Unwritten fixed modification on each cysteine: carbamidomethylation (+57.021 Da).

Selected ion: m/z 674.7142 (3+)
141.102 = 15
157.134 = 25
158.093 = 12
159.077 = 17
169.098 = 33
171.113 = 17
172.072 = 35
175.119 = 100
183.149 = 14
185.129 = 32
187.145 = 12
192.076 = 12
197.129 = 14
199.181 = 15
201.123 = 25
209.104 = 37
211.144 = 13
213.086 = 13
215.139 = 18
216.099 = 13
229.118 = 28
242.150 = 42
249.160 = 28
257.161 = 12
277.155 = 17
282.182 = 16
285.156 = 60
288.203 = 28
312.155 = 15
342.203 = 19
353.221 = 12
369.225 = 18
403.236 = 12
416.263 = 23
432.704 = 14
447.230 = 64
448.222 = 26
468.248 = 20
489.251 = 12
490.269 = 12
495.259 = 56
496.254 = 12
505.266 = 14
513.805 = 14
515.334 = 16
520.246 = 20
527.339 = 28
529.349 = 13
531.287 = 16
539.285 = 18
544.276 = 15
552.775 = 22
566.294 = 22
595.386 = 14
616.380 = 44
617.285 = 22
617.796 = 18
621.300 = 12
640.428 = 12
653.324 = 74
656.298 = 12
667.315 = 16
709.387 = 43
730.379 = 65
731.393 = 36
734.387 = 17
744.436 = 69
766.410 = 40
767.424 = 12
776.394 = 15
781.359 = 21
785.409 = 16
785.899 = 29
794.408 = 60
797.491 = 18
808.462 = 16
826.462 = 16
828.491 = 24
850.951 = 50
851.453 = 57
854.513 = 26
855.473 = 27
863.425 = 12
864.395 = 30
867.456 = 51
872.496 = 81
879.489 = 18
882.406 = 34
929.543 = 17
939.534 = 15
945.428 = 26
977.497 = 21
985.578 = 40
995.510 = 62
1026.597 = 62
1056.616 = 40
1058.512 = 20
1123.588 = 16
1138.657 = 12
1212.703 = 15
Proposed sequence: SAPAIADALGVALQQTNILR (99%)
Modified residues: none | Monoisotopic mass: 2021.1269 Da | Error: -3.0 ppm | Matched intensity: 25% | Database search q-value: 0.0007 | Protein: Phytoene synthase (FRAAL1429, Q0RQT6) | Position in protein: 157-176 | Neutral mass: 2021.121 Da | Residues whose order the peaks leave open: S1-A2, P3-L9, N17-I18
Explained peaks:
158.093  y1-NH3
159.077  b2
175.119  y1
242.150  internal ALG
282.182  internal PAI
288.203  y2
353.221  internal APAI
468.248  internal PAIAD
515.334  y4
539.285  internal PAIADA
616.380  y5
744.436  y6
855.473  y7-NH3
867.456  b10
872.496  y7
985.578  y8
1056.616  y9
1138.657  y10-NH3
1212.703  y11

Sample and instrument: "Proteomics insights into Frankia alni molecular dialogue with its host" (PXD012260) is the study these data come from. The sample is from Frankia alni ACN14a. Experimental condition: strain: ACN14a. Enzymatic digestion was performed using trypsin. Spectra were acquired on Q Exactive.